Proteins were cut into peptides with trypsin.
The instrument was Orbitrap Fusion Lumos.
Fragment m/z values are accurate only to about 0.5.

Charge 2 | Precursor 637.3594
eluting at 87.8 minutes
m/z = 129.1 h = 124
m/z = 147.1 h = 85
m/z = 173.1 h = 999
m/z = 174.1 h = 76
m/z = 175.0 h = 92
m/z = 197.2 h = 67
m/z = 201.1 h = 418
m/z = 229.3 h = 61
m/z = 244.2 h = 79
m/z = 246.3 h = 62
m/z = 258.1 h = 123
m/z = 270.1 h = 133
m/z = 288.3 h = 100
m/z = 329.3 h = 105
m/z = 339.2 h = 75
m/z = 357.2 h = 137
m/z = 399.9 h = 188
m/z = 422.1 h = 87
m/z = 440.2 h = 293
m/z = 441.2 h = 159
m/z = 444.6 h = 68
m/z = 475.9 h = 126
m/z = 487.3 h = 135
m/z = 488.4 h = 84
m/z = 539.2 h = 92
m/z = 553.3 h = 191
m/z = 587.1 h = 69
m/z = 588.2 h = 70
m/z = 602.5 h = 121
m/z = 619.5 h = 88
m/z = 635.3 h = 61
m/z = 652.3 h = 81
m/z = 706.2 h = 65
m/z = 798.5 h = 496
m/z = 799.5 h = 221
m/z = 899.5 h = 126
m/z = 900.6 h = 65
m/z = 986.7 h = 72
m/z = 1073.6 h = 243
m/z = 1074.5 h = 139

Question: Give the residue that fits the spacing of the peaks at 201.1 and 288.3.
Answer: The two peaks differ by 87.2; this matches serine (S), residue mass 87.0.

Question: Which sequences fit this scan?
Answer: SLSSTPVDQIVK (firm)

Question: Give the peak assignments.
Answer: 129.1 y1-H2O | 147.1 y1 | 173.1 a2 | 201.1 b2 | 229.3 y2-NH3 | 246.3 y2 | 270.1 b3-H2O | 288.3 b3 | 357.2 b4-H2O | 399.9 y7²⁺ | 487.3 y4 | 602.5 y5 | 798.5 y7 | 799.5 y7 M+1 | 899.5 y8 | 900.6 y8 M+1 | 986.7 y9 | 1073.6 y10 | 1074.5 y10 M+1

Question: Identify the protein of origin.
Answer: Proline dehydrogenase, mitochondrial (PUT1, P09368), residues 150 to 161.

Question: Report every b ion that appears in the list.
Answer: b2 and b3.